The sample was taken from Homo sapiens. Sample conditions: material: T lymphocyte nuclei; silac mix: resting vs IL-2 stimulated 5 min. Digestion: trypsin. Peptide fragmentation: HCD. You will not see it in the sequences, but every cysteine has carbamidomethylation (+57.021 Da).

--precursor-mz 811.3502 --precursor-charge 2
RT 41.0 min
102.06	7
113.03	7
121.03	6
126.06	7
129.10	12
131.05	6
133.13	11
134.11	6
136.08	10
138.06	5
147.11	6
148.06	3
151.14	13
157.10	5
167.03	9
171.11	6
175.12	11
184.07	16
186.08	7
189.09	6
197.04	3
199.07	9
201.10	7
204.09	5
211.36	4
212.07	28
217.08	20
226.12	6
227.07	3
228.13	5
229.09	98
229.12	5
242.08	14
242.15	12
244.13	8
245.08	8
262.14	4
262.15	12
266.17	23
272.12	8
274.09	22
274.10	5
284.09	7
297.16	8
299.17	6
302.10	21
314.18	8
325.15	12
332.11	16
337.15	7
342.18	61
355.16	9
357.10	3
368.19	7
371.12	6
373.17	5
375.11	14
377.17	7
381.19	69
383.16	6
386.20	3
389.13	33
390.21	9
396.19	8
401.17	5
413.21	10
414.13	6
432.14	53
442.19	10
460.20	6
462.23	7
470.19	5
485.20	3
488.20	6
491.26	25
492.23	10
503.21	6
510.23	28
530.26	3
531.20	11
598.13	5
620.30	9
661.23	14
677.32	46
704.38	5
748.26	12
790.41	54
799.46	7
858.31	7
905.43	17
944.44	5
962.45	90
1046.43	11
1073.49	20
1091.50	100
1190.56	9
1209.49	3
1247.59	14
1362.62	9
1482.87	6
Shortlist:
#1 [+43.0058]-SEDGVEGDLGETQSR, probability 0.99
Calculated mass: 1620.6863 Da; Precursor error: -0.3 ppm; Intensity explained: 41%; Bonds covered: 14 of 14; From protein: Neuroblast differentiation-associated protein AHNAK (AHNAK, Q09666); Neutral mass: 1620.686 Da; Stretches of unproven order: none
Ions assigned: y1+ at 175.12; y2+ at 262.15; y3+ at 390.21; y4+ at 491.26; y5+ at 620.30; y6+ at 677.32; y7+ at 790.41; y8+ at 905.43; y9+ at 962.45; y10+ at 1091.50; y11+ at 1190.56; y12+ at 1247.59; y13+ at 1362.62; b1+ at 131.05; b3+ at 375.11; b4+ at 432.14; b5+ at 531.20; y9-H2O+ at 944.44; y10-H2O+ at 1073.49; b2-H2O+ at 242.08; b3-H2O+ at 357.10; b4-H2O+ at 414.13; a5+ at 503.21; internal DGV at 272.12; internal EDG-H2O at 284.09; internal EDG at 302.10; internal EDGV at 401.17; immonium E at 102.06